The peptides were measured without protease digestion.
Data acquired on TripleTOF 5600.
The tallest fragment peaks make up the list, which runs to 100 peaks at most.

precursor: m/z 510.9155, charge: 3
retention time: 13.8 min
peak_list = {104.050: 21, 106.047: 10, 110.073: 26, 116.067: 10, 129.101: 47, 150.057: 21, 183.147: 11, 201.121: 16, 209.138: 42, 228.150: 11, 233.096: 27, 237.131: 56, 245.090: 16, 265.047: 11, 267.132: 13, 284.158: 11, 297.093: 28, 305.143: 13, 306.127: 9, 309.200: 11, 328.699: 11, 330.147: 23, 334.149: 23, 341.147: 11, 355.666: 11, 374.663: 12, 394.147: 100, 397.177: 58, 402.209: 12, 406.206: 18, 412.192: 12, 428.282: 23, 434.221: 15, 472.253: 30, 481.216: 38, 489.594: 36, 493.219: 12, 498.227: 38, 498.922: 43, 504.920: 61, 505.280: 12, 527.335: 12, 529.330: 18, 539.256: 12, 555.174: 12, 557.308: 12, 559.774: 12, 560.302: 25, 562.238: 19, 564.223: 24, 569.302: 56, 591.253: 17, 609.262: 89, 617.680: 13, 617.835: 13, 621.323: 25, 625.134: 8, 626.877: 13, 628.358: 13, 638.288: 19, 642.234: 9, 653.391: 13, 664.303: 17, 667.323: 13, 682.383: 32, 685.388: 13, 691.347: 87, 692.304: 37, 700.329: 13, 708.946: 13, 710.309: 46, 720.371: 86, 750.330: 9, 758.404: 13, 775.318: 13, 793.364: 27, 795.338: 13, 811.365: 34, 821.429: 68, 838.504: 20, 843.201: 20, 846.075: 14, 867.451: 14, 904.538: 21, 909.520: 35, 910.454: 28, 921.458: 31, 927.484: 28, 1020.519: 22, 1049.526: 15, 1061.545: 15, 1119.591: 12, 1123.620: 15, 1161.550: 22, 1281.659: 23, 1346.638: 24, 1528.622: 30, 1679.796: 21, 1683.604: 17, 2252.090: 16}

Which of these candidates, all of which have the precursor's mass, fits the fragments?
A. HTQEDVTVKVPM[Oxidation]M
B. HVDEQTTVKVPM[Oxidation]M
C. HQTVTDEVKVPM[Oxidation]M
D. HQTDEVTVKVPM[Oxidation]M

B fits best. Tally of matched b and y ions: 15 for A, 18 for B, 12 for C and 16 for D.

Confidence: 98%
Annotation: y(3) (394.147); b(5) (609.262); b(12)(2+) (691.347); y(6) (720.371); y(7) (821.429); prec-H2O(3+) (504.920); b(7)-H2O(2+) (397.177); b(10)(2+) (569.302); b(2) (237.131); b(6) (710.309); a(2) (209.138); b(4) (481.216); b(6)-H2O (692.304); b(7) (811.365); y(2) (297.093); b(8) (910.454); y(2)-CH4SO (233.096); b(7)-H2O (793.364); H immonium (110.073); y(5) (621.323); b(10)-H2O(2+) (560.302); b(3)-H2O (334.149); y(3)-CH4SO (330.147); y(10)-H2O (1161.550); b(9)-H2O (1020.519); y(1) (150.057); M immonium (104.050); b(5)-H2O (591.253); int. TV (201.121); b(5)(2+) (305.143); b(11)(2+) (617.835); y(5)-CH4SO (557.308); y(4) (493.219); b(10)-H2O (1119.591); y(7)-H2O(2+) (402.209); b(6)(2+) (355.666)